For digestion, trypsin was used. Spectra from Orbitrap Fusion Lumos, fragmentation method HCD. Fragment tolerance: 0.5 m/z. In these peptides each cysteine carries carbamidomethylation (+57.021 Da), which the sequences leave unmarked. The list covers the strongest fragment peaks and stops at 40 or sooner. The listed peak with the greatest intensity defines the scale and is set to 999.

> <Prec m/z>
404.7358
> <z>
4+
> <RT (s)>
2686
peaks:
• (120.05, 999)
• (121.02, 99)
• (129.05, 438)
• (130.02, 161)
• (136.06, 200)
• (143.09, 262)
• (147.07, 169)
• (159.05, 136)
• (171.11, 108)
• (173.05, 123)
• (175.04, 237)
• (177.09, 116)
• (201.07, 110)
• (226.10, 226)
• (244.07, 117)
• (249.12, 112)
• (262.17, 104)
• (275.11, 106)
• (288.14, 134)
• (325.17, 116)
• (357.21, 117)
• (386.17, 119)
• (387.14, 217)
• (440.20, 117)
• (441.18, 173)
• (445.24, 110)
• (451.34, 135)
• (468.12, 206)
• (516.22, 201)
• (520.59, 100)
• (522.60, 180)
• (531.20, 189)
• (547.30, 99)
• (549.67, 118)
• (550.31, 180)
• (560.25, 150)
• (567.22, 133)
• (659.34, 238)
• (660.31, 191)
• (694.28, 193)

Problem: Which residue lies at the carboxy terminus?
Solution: Lysine [K].

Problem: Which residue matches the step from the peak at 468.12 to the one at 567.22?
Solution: Spacing 99.10 -> valine (V), residue mass 99.07.

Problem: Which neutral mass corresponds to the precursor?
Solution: With 1.00728 as the proton mass, (m/z − 1.00728) × 4 = 1614.914 Da.

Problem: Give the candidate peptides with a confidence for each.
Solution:
  KNPQVFGSVVDGLKK (0.99)

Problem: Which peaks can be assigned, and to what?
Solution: immonium F (120.05) | y1-H2O (129.05) | y6 (659.34) | b4 (468.12) | y1 (147.07) | y5 (560.25) | b5 (567.22) | b7^2 (386.17) | a4 (440.20) | y4 (445.24) | y2 (275.11)